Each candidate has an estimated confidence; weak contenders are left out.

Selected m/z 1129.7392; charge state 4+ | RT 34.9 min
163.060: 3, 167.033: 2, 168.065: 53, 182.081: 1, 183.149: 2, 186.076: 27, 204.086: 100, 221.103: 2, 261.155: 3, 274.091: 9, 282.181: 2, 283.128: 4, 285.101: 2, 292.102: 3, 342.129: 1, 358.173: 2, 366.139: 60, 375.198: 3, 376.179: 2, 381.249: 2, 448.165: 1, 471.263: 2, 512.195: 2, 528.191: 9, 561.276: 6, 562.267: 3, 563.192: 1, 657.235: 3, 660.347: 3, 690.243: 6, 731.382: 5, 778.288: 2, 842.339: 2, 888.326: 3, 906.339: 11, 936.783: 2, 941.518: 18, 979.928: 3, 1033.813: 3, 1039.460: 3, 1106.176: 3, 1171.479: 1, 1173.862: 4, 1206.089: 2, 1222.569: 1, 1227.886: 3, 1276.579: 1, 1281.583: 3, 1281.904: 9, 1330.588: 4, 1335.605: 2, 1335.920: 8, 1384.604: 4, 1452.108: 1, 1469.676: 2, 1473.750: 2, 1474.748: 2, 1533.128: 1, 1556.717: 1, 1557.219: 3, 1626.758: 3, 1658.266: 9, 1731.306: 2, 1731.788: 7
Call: unknown

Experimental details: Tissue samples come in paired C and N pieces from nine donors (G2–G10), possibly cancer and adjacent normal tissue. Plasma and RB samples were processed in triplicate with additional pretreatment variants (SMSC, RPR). The enzyme used for digestion was trypsin. Which fragmentation method? HCD.